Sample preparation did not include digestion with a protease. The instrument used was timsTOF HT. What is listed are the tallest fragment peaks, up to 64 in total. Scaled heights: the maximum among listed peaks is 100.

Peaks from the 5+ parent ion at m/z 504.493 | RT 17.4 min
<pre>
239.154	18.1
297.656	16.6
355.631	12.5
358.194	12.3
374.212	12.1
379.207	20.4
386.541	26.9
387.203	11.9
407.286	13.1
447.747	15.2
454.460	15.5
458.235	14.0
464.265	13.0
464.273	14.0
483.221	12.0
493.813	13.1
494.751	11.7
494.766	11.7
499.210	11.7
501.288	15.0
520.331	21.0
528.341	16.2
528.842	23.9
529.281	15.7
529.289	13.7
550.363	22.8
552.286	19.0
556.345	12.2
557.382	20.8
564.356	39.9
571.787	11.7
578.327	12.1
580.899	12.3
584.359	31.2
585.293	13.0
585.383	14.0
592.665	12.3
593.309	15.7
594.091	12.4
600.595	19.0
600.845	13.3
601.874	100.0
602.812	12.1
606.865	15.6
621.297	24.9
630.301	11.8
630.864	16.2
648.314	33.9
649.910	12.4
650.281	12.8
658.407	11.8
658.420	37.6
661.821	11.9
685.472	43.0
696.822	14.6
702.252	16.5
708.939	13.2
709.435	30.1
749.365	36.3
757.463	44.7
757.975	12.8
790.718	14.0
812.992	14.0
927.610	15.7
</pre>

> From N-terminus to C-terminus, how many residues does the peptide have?
Length: 21 residues.

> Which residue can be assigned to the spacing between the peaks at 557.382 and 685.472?
The distance between the peaks is 128.090, which fits the residue mass of lysine (K), 128.095.

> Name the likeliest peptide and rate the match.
{"TERAYQKQPTIFQNKKRVLLG": "99%"}

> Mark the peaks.
y5 557.38, y6 685.47, y7 2+ 407.29, y8 927.61, y9 2+ 528.34, y10 2+ 601.87, y11 2+ 658.42, y12 2+ 708.94, y13 2+ 757.46, b3 387.20, b4 458.24, b5 621.30, b6 749.37, y11-NH3 2+ 649.91, y14-NH3 2+ 812.99, b8-NH3 2+ 494.75, b10-H2O 2+ 593.31

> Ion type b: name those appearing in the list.
b3, b4, b5 and b6.

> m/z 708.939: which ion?
At m/z 708.939 the ion is y12 2+, which denotes the last 12 residues (TIFQNKKRVLLG), charge 2+.

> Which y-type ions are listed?
y5, y6, y7, y8, y9, y10, y11, y12 and y13.

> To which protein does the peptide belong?
Small ribosomal subunit protein uS17 (Rps11, P62281), residues 6 to 26.